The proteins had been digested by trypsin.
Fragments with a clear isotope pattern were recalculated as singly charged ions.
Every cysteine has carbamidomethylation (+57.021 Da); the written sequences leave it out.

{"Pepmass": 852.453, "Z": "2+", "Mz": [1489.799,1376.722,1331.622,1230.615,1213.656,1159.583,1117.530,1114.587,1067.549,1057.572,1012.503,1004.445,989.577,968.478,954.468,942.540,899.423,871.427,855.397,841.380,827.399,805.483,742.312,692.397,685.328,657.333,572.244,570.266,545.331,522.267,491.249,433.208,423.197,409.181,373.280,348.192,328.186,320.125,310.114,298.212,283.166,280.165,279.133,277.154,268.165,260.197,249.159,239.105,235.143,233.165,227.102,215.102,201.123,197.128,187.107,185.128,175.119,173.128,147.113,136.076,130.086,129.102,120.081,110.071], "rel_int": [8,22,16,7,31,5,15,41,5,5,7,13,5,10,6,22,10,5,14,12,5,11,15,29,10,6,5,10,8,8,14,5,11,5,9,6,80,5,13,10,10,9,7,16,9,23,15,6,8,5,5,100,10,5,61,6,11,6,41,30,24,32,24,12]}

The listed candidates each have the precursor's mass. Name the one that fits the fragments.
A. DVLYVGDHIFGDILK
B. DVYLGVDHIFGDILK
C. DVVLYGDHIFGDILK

(A)
Matched fragment ions of the b and y series: 19 for A, 16 for B and 15 for C.

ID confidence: 99%
Peak assignments: {"H immonium": 110.071, "F immonium": 120.081, "y1-H2O": 129.102, "y1-NH3": 130.086, "Y immonium": 136.076, "y1": 147.113, "a2": 187.107, "b2": 215.102, "int LY-CO": 249.159, "y2": 260.197, "int LY": 277.154, "int GDH": 310.114, "int FGD": 320.125, "b3": 328.186, "y3": 373.280, "int VGDH": 409.181, "int GDHI": 423.197, "int IFGD": 433.208, "b4": 491.249, "y5": 545.331, "y6": 692.397, "y7": 805.483, "a8": 871.427, "b8": 899.423, "y8": 942.540, "b9": 1012.503, "y9": 1057.572, "y10": 1114.587, "b10": 1159.583, "y11": 1213.656, "b12": 1331.622, "y12": 1376.722, "y13": 1489.799}